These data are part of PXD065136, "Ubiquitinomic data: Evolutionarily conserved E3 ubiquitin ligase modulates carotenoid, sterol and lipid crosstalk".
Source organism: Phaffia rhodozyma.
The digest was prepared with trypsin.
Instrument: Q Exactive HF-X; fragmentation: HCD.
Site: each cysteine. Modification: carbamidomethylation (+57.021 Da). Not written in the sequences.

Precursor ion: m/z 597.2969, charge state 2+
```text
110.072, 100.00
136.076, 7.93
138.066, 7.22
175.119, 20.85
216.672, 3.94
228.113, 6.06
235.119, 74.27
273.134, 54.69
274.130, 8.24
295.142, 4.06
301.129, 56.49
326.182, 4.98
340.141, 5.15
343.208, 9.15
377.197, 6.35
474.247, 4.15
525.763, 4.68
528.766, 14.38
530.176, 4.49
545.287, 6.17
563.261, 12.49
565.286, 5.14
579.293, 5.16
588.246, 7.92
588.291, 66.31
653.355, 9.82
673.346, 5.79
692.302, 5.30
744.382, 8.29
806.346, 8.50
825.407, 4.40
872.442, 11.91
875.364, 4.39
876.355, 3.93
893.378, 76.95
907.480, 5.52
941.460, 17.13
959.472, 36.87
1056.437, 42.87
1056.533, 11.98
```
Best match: HPSQAQAMPAR (99%)
Mods: none
Calculated monoisotopic mass: 1192.5771 Da
Precursor mass error: +1.8 ppm
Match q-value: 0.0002
From protein: cyclin-dependent kinase (A0A0F7SU88)
Peaks accounted for:
* 110.072 = imm(H)
* 175.119 = y1+
* 235.119 = b2+
* 326.182 = y3-NH3+
* 343.208 = y3+
* 474.247 = y4+
* 528.766 = y10++
* 545.287 = y5+
* 588.291 = prec-H2O++
* 673.346 = y6+
* 744.382 = y7+
* 872.442 = y8+
* 941.460 = y9-H2O+
* 959.472 = y9+
* 1056.533 = y10+
Likely interfering peptide: HYSNEGEAMR/2 at m/z 597.25, with b2+ 301.129, y3+ 377.197, y5+ 563.261, y6+ 692.302, y7+ 806.346, y8+ 893.378, y9+ 1056.437